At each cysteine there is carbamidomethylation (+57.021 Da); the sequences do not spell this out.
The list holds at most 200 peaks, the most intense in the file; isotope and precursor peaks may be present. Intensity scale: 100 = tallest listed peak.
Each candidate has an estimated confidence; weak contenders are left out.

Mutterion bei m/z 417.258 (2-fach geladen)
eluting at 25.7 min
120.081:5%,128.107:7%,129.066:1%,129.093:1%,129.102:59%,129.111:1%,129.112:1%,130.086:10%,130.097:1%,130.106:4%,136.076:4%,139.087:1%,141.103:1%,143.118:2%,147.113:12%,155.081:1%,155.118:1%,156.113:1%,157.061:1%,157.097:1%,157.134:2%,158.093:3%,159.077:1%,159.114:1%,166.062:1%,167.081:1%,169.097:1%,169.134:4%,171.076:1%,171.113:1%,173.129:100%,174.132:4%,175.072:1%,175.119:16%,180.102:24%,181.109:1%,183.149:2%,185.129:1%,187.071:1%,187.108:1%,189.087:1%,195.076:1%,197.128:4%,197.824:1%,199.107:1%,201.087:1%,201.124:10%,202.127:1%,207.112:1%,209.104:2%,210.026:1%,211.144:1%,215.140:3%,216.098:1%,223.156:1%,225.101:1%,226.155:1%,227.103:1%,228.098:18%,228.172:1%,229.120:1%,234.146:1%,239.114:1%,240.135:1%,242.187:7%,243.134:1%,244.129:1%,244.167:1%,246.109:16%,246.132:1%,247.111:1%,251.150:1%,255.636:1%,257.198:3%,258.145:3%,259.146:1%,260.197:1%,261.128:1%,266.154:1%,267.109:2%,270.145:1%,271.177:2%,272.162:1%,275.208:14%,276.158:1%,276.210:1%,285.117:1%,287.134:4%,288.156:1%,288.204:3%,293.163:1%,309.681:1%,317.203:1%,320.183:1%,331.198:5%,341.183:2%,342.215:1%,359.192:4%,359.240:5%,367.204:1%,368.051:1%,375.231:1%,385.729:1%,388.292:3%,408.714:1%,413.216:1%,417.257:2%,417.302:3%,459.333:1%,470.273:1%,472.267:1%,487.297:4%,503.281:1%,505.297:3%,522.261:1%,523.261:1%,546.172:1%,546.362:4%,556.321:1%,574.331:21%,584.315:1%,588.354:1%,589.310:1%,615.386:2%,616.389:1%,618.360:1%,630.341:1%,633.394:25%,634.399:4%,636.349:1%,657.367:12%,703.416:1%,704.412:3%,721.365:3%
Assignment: SISSALKK
Assignment confidence: 99%
Runners-up: n/a
Formula: C36H68N10O12; Share of listed intensity explained: 56%; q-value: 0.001; Source protein: Methyl-accepting chemotaxis protein (TDE_0640, Q73Q04); Residues: 601-608; Taxon: Treponema denticola; Observed mass: 832.501 Da; Order taken from the database: S1-I2
Fragment assignments:
- a2, 173.129
- y1-H2O, 129.102
- y6, 633.394
- internal SSA-H2O, 228.098
- internal SSA, 246.109
- y2, 275.208
- y1, 147.113
- y1-NH3, 130.086
- b2, 201.124
- internal ISSA, 359.192
- y6 iso1, 634.399
- y5, 546.362
- a2 iso1, 174.132
- y3, 388.292
- y2-H2O, 257.198
- y6-H2O, 615.386
- precursor 2+, 417.257
- y4, 459.333
- y6-H2O iso1, 616.389
- y2 iso1, 276.210
- internal SSA iso1, 247.111
- b3, 288.156
- y6 2+, 317.203
- b2 iso1, 202.127
- b3-H2O, 270.145
- internal SAL, 272.162
Probable co-eluting peptide: LM[Oxidation]SQALR (2+, m/z 417.73): y1 175.119, b2 261.128, y2 288.204, y3 359.240, y4 487.297, y5 574.331, y6 721.365

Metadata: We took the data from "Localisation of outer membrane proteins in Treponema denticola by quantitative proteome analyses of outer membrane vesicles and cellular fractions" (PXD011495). Sampled organism(s): Treponema denticola ATCC 35405. The proteins underwent trypsin digestion. Tandem mass spectra were obtained on Q Exactive by means of HCD fragmentation.